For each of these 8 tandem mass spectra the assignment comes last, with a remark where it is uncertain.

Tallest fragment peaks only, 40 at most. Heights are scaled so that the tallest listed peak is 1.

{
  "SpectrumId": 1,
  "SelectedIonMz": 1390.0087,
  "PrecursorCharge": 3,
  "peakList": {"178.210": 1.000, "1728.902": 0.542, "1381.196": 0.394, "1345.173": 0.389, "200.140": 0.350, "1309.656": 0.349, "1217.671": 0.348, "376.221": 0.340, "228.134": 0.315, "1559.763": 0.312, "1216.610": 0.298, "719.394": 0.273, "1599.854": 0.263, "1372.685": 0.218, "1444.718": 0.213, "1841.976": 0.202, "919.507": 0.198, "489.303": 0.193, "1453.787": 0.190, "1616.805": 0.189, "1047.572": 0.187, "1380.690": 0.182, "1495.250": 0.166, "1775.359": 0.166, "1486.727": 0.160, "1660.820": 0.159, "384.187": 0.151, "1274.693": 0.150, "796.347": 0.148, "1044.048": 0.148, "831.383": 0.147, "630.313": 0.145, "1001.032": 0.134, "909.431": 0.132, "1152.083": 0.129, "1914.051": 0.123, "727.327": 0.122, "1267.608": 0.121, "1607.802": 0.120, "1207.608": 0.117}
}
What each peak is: no ion series assigned
Candidate: unassigned

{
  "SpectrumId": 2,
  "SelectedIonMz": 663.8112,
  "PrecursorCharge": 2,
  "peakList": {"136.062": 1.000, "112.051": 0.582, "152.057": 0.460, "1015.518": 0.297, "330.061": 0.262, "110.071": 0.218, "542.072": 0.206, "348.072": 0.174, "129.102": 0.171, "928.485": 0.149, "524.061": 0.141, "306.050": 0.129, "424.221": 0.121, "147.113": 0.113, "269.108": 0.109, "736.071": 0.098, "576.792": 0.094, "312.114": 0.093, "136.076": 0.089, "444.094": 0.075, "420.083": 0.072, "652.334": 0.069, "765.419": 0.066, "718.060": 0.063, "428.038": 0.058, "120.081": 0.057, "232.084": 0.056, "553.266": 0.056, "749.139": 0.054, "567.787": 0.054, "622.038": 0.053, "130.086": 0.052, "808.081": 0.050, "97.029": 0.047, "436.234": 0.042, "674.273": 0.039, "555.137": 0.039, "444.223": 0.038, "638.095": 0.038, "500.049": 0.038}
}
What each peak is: y1 at 147.113, y4 at 424.221, y5 at 553.266, y6 at 652.334, y7 at 765.419, y8 at 928.485, y9 at 1015.518, y10++ at 576.792, y1-H2O at 129.102, y1-NH3 at 130.086, y10-H2O++ at 567.787, imm H at 110.071, imm Y at 136.076
Candidate: [Acetyl]-MHSYIVEGGYK as its M+1 isotope
Estimated confidence: strong

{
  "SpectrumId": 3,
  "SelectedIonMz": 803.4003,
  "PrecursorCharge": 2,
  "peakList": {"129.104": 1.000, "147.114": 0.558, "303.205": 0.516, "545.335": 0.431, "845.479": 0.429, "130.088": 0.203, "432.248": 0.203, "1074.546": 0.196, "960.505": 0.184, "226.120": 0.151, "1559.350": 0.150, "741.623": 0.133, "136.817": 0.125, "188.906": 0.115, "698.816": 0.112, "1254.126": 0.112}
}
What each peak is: no ion series assigned
Candidate: no peptide assigned

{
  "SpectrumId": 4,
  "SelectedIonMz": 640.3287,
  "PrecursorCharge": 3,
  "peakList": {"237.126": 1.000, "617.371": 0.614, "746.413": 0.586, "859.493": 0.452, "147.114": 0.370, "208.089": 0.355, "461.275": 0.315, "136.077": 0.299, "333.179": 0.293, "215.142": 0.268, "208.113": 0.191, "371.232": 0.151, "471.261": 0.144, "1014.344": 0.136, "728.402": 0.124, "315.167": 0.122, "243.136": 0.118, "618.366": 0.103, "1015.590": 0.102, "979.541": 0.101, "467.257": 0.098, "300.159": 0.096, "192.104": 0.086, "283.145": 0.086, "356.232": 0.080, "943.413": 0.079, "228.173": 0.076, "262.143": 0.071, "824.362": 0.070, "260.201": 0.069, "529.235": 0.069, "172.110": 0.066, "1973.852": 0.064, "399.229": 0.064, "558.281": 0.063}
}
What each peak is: no ion series assigned
Candidate: no reliable match

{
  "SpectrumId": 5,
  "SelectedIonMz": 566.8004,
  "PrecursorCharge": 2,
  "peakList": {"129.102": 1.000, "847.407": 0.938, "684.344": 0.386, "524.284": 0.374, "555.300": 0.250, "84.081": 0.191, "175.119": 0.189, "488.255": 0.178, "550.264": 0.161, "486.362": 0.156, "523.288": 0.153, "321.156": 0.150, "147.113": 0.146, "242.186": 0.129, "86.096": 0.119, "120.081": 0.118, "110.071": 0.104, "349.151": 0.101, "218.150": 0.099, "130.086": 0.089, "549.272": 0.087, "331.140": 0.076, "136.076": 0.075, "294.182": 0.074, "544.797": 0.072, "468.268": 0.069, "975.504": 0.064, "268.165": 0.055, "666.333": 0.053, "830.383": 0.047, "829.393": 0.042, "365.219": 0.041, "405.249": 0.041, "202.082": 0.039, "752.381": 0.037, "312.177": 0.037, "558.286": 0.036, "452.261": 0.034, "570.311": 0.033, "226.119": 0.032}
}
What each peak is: y1 at 175.119, y2 at 312.177, y4 at 468.268, y5 at 555.300, y6 at 684.344, y7 at 847.407, y8 at 975.504, y8++ at 488.255, y6-H2O at 666.333, y7-H2O at 829.393, y7-NH3 at 830.383, imm K-NH3 at 84.081, imm L/I at 86.096, imm H at 110.071, imm Y at 136.076
Candidate: [Acetyl]-LKYESGVHR as its M+2 isotope
Estimated confidence: strong

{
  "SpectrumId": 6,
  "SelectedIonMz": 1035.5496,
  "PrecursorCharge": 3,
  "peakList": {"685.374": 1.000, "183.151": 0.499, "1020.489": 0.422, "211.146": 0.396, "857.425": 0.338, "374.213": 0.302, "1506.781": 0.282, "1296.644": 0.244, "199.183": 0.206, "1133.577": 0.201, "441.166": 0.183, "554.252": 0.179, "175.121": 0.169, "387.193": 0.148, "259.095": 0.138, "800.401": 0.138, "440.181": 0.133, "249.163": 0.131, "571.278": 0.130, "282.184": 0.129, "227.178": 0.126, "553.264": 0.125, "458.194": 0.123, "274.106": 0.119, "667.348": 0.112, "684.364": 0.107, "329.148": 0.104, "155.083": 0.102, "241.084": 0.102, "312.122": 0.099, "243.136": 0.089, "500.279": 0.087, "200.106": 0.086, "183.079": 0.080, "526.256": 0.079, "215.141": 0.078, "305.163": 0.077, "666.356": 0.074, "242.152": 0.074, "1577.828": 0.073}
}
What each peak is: y1 at 175.121, y5 at 685.374, y6 at 800.401, y7 at 857.425, y8 at 1020.489, y9 at 1133.577, y10 at 1296.644, y12 at 1506.781, y13 at 1577.828, b2 at 200.106, b3 at 329.148, b4 at 458.194, b5 at 571.278, b6 at 684.364, y2-NH3 at 305.163, b2-NH3 at 183.079, b3-NH3 at 312.122, b4-H2O at 440.181, b4-NH3 at 441.166, b5-H2O at 553.264, b5-NH3 at 554.252, b6-H2O at 666.356, int(PI-CO) at 183.151, int(II-CO) at 199.183, int(PI) at 211.146, int(EI-CO) at 215.141, int(II) at 227.178, int(EE-H2O) at 241.084, int(EI) at 243.136, int(EE) at 259.095, int(PIA) at 282.184, int(PIY) at 374.213, b6-H2O isotope at 667.348
Candidate: QAEEIIIEKDFPIAPIYIYGN[Deamidated]SYLFR as its M+1 isotope
Estimated confidence: very strong

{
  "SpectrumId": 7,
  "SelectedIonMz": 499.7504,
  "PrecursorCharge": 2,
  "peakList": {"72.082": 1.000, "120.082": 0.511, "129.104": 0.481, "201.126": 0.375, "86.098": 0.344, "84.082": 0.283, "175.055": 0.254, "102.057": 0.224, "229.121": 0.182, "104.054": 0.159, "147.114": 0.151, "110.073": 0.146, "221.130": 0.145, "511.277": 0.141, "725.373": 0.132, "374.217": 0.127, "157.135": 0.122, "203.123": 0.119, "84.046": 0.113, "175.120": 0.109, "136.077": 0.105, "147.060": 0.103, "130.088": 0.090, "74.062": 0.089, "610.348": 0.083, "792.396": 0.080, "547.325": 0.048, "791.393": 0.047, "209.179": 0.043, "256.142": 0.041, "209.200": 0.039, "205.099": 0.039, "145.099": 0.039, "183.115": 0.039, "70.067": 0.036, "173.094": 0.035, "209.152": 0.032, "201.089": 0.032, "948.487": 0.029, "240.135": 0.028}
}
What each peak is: y1 at 175.120, y3 at 374.217, y4 at 511.277, y4++ at 256.142, y5 at 610.348, y6 at 725.373, imm V at 72.082, imm Q-NH3 at 84.046, imm M at 104.054, imm H at 110.073
Candidate: [Acetyl]-MVDVHAQR as its M+1 isotope
Estimated confidence: very strong

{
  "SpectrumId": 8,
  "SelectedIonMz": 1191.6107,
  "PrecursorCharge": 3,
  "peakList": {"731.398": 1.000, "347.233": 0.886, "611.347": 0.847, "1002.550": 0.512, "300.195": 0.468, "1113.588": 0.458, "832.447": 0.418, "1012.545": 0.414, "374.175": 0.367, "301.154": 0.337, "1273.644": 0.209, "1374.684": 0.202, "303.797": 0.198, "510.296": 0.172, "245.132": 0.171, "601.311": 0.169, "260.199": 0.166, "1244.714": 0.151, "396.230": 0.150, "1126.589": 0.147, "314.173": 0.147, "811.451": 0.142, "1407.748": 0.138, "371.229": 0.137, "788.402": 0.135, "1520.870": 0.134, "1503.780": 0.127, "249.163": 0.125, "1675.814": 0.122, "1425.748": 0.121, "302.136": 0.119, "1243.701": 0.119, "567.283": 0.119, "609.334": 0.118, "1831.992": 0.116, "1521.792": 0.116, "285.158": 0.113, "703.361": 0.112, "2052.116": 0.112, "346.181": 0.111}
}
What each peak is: no ion series assigned
Candidate: no reliable match

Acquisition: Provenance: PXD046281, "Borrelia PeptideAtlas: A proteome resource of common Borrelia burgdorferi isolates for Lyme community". In terms of species, the sample is from Borreliella burgdorferi.